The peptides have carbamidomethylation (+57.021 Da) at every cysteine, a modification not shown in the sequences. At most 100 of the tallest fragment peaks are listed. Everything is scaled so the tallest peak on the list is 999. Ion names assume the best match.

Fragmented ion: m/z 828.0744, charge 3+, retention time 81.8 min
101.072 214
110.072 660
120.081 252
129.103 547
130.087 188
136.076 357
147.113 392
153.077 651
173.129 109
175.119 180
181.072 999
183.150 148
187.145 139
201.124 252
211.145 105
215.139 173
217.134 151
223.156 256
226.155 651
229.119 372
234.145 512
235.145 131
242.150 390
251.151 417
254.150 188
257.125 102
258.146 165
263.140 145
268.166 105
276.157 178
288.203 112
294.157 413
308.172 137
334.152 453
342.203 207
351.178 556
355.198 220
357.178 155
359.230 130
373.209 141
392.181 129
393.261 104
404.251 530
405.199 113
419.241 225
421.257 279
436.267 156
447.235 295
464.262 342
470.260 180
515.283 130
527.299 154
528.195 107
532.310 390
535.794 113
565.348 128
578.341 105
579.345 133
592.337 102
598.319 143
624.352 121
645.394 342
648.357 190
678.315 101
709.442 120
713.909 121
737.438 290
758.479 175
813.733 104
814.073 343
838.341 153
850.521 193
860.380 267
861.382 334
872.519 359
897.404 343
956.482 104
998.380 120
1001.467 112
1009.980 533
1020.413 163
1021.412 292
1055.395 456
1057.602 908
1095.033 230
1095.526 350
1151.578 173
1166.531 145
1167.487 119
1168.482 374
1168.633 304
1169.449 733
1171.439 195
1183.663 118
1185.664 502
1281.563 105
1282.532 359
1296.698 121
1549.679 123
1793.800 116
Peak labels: Imm-H = 110.072 | Imm-F = 120.081 | y1-H2O = 129.103 | y1-NH3 = 130.087 | y1 = 147.113 | a1 = 153.077 | b1 = 181.072 | y2-H2O = 258.146 | internal-GIP = 268.166 | y2 = 276.157 | b2 = 294.157 | b3 = 351.178 | y3 = 405.199 | a4 = 436.267 | b4 = 464.262 | internal-PKPFG = 527.299 | y8²⁺ = 528.195 | b10-NH3²⁺ = 535.794 | b11-NH3²⁺ = 592.337 | internal-PKPFGP = 624.352 | y5 = 678.315 | y6 = 838.341 | y15²⁺ = 897.404 | y7 = 998.380 | y17-NH3²⁺ = 1001.467 | y17²⁺ = 1009.980 | y8 = 1055.395 | y19²⁺ = 1095.033 | b19-NH3²⁺ = 1095.526 | y20²⁺ = 1151.578 | y9 = 1169.449 | b11-NH3 = 1183.663 | y10 = 1282.532 | y13 = 1549.679 | y15 = 1793.800
Putative IDs:
- [Carbamyl]-HLGIPKPFGPIINGCCCLEEK: 99%
Calculated monoisotopic mass: 2481.1967 Da
Mass error: +1.9 ppm
Bonds covered: 15 of 20
Source protein: Protein-arginine deiminase type-3 (PADI3, Q9ULW8)
Protein positions: 596-616
Order not shown by the fragments: P5-K6, P7-F8, G9-I11, C17-L18

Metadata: The sample was prepared from Homo sapiens. Experimental condition: material: bladder tissue; method: LC-MS/MS, Q Exactive HF. The proteins underwent trypsin digestion. Fragmented by HCD.